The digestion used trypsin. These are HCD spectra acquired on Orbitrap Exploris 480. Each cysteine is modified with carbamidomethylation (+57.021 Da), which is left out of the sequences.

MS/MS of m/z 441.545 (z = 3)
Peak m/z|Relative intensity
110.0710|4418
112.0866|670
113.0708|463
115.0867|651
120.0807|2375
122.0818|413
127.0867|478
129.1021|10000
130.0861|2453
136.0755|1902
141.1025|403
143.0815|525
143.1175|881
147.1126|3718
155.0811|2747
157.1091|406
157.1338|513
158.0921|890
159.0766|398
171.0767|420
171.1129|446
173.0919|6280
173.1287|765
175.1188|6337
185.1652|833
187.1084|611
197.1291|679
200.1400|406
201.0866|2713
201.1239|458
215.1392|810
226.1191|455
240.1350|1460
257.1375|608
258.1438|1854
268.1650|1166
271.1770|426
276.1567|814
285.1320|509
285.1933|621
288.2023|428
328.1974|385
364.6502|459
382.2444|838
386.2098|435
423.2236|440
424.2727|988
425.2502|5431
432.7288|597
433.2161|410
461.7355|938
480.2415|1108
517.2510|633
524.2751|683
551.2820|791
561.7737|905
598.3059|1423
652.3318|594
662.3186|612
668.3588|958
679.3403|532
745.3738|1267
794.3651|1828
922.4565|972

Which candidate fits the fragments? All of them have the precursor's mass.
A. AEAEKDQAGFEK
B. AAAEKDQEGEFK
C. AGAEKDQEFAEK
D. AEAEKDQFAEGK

A, peptide AEAEKDQAGFEK. Matched b and y ion counts: 11 for A, 4 for B, 2 for C and 8 for D.

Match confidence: 99%
Peak labels: 120.0807 (imm(F)), 129.1021 (y1-H2O), 130.0861 (y1-NH3), 147.1126 (y1), 173.0919 (a2), 201.0866 (b2), 258.1438 (y2-H2O), 276.1567 (y2), 423.2236 (y3), 461.7355 (y8(2+)), 480.2415 (y4), 517.2510 (y9-H2O(2+)), 551.2820 (y5), 561.7737 (y10(2+)), 662.3186 (y6-NH3), 679.3403 (y6), 794.3651 (y7), 922.4565 (y8)